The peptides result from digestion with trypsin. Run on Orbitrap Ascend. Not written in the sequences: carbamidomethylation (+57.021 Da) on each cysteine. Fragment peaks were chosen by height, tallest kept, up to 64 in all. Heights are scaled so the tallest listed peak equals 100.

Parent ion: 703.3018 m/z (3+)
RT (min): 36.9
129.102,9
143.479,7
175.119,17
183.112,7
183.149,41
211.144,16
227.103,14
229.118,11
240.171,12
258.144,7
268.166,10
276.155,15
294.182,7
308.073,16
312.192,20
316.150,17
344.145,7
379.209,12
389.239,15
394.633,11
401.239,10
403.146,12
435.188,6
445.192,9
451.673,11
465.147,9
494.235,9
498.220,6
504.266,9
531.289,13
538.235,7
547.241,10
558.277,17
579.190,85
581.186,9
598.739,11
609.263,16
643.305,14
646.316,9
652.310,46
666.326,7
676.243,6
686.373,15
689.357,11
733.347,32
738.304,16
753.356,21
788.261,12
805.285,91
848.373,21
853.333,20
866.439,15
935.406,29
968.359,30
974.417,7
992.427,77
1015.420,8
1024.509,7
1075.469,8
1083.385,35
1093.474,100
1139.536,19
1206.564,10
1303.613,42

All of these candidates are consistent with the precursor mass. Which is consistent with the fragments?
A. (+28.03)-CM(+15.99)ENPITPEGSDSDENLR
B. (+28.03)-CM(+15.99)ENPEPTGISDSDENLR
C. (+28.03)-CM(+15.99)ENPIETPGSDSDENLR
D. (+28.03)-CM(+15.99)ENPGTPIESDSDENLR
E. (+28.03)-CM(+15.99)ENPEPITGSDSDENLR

E fits best. Match counts for b and y ions: 10 for A, 13 for B, 10 for C, 9 for D and 17 for E.

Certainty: 90%
Identified fragments:
y1	175.119
int PI-CO	183.149
int PI	211.144
int PE	227.103
int PIT-H2O	294.182
int PIT	312.192
b3	465.147
y4	531.289
y10-H2O 2+	538.235
y10 2+	547.241
b4	579.190
y12-H2O 2+	643.305
y5	646.316
y12 2+	652.310
b5	676.243
y6	733.347
b6-NH3	788.261
b6	805.285
y7	848.373
y8	935.406
y9-H2O	974.417
y9	992.427
b8	1015.420
y10-H2O	1075.469
y10	1093.474
y11	1206.564
y12	1303.613